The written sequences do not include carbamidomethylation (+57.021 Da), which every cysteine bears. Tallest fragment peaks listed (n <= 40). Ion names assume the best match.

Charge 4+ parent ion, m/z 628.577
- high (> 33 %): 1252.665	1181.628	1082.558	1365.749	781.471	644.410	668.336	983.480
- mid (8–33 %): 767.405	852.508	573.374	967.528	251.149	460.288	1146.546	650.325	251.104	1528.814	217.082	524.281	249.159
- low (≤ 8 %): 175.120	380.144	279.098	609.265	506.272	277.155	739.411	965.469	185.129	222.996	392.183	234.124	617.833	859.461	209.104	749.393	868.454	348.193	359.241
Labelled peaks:
| m/z | ion |
|---|---|
| 175.120 | y1 |
| 359.241 | y3 |
| 460.288 | y4 |
| 573.374 | y5 |
| 644.410 | y6 |
| 781.471 | y7 |
| 852.508 | y8 |
| 967.528 | y9 |
| 1082.558 | y10 |
| 1181.628 | y11 |
| 1252.665 | y12 |
| 1365.749 | y13 |
| 1528.814 | y14 |
| 251.149 | b2 |
| 524.281 | b5 |
| 668.336 | b7 |
| 767.405 | b8 |
| 868.454 | b9 |
| 983.480 | b10 |
| 1146.546 | b11 |
| 617.833 | y12-18^2 |
| 506.272 | b5-18 |
| 650.325 | b7-18 |
| 749.393 | b8-18 |
| 965.469 | b10-18 |
| 739.411 | a8 |
| 185.129 | internal LA |
| 209.104 | internal AH |
| 217.082 | internal TD |
| 249.159 | internal YL-28 |
| 251.104 | internal DY-28 |
| 277.155 | internal YL |
| 279.098 | internal DY |
| 348.193 | internal YLA |
| 380.144 | internal TDY |
| 392.183 | internal DYL |
Sequence: LHSSVSGVTDYLAVDDAHAITLAR
Chance of being right: 99%
Close rivals: none in contention
Theoretical neutral mass: 2510.2765 Da | Bond coverage: 18 of 23 | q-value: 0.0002

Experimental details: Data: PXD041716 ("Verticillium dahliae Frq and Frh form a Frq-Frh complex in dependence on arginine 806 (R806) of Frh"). Derived from Verticillium dahliae JR2. Sample conditions: strain: JR2; material: mycelium; medium: simulated xylem medium; time: 2 days; extract: GFP pull-down eluate. Proteins were digested with trypsin. MS/MS acquired on Q Exactive HF. Peaks come from MaxQuant's processed lists, in which most multiply charged fragments are given as 1+.